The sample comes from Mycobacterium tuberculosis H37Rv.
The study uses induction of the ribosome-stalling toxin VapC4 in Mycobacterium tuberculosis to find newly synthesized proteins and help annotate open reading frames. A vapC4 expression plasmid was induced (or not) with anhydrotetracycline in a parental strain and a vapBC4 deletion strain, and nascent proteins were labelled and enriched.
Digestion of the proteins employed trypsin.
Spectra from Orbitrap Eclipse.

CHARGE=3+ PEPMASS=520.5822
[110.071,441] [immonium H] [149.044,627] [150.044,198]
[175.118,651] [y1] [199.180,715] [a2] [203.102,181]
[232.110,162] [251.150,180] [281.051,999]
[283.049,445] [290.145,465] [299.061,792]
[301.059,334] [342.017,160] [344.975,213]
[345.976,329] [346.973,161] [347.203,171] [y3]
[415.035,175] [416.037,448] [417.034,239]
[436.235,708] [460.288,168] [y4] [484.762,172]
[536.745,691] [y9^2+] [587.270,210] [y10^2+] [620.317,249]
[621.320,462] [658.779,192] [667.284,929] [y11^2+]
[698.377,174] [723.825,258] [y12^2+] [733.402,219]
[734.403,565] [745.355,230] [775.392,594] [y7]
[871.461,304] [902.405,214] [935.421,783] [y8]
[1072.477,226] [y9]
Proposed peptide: LIC[+57.0215]THC[+57.0215]GEEITAR - 0.99
Formula: C63H106N20O22S2
Intensity explained: 38%
Bonds covered: 9 of 12
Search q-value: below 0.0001
Taxon: Mycobacterium tuberculosis
Order taken from the database: G7-E9, T11-A12